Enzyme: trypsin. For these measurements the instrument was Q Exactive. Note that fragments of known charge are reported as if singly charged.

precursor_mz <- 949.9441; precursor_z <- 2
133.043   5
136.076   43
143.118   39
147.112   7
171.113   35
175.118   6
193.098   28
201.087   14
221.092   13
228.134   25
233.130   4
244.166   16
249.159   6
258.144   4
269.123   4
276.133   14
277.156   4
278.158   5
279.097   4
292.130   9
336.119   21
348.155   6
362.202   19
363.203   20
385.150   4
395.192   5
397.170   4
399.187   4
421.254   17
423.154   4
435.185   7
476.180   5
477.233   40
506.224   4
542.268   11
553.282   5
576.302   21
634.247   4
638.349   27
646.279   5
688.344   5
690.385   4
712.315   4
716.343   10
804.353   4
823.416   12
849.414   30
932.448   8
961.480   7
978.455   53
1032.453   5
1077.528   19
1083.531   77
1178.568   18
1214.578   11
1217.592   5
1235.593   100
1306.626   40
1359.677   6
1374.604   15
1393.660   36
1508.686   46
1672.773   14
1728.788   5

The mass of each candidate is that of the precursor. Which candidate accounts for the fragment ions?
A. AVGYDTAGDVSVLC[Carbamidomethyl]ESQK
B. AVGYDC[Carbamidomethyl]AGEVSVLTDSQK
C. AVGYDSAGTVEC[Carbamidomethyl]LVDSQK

Answer: C

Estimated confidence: 99%
Fragment ions: 133.043 is imm C(cam) | 136.076 is imm Y | 143.118 is a2 | 147.112 is y1 | 171.113 is b2 | 193.098 is int. GY-CO | 221.092 is int. GY | 228.134 is b3 | 258.144 is y2-NH3 | 279.097 is int. YD | 336.119 is int. GYD | 362.202 is y3 | 423.154 is int. GYDS | 435.185 is int. VGYD | 477.233 is y4 | 506.224 is b5 | 576.302 is y5 | 646.279 is b7-H2O | 804.353 is b9-H2O | 849.414 is y7 | 978.455 is y8 | 1032.453 is b11-H2O | 1077.528 is y9 | 1178.568 is y10 | 1217.592 is y11-H2O | 1235.593 is y11 | 1306.626 is y12 | 1393.660 is y13 | 1508.686 is y14 | 1728.788 is y16